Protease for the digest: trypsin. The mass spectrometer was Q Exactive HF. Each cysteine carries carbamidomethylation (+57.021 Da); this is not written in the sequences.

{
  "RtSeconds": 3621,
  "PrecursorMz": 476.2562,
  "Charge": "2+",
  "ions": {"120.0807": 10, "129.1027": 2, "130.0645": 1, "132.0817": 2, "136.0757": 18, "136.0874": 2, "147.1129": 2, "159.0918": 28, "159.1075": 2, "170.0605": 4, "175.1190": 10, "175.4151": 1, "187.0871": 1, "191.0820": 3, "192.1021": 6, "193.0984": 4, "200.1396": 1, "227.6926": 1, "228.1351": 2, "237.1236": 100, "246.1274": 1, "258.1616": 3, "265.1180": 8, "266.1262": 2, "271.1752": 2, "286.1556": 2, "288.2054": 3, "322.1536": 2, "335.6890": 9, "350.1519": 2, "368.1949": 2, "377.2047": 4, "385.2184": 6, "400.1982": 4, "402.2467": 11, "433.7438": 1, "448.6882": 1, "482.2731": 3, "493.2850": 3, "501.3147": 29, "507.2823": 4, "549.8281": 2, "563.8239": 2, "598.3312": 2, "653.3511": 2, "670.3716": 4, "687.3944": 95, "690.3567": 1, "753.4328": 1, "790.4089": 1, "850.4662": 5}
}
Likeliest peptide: TYWVNLR
Confidence: 99%
PTMs: none; Molecular formula: C45H66N12O11; Calculated mass: 950.4974 Da; Precursor error: +0.5 ppm; Explained intensity: 82%; Neutral mass: 950.498 Da
Peak identities: y1 (175.12), y2 (288.21), y3 (402.25), y4 (501.31), y5 (687.39), b2 (265.12), y2-NH3 (271.18), y3-NH3 (385.22), y5-NH3 (670.37), y5-NH3 2+ (335.69), a2 (237.12), internal NL-CO (200.14), internal NL (228.14), internal WV-CO (258.16), internal WV (286.16), internal YW-CO (322.15), internal YW (350.15), internal WVN (400.20), imm(Y) (136.08), imm(W) (159.09)